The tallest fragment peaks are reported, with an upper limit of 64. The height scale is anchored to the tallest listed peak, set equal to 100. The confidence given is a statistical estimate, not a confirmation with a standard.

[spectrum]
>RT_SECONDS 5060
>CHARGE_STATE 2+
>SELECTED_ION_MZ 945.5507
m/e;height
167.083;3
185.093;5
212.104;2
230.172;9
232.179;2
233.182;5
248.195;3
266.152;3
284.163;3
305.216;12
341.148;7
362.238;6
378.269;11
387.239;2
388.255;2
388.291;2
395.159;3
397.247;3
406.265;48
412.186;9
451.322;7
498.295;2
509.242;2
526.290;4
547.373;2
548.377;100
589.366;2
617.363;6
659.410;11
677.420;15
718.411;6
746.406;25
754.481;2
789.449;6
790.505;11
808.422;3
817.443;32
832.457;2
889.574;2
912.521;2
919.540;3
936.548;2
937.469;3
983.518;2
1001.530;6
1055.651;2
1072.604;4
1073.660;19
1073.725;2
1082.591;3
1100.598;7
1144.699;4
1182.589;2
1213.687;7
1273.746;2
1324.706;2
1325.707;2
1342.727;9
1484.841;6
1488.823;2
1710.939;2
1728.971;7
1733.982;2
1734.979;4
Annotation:
451.322 → y1
548.377 → y2
677.420 → y3
790.505 → y4
889.574 → y5
1073.660 → y7
1144.699 → y8
1273.746 → y9
1484.841 → y11
406.265 → b1
617.363 → b3
746.406 → b4
817.443 → b5
1001.530 → b7
1100.598 → b8
1213.687 → b9
1342.727 → b10
659.410 → y3-18
1055.651 → y7-18
983.518 → b7-18
1082.591 → b8-18
1324.706 → b10-18
1325.707 → b10-17
378.269 → a1
589.366 → a3
718.411 → a4
789.449 → a5
1072.604 → a8
936.548 → parent-18(2+)
167.083 → int. PS-18
185.093 → int. PS
212.104 → int. PN
266.152 → int. PSV-18
284.163 → int. PSV
341.148 → int. PNE
397.247 → int. PSVL
412.186 → int. PNEA
509.242 → int. PNEAP
526.290 → int. PSVLE
305.216 → intact tag
Best hit: [+304.2071]-TPNEAPSVLEPK[+304.2071]
Chance of being right: 0.99
Alternatives: none
Formula: C72[13C]14H142N16[15N]4O26
Theoretical neutral mass: 1889.0755 Da
Taxon: Mus musculus
Neutral mass: 1889.087 Da

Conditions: Sample source (organism): Mus musculus. Sample conditions: run type: fraction series; material: cerebellum; fraction: 64. Protease: trypsin. The instrument was Orbitrap Exploris 480, and the fragmentation method was HCD.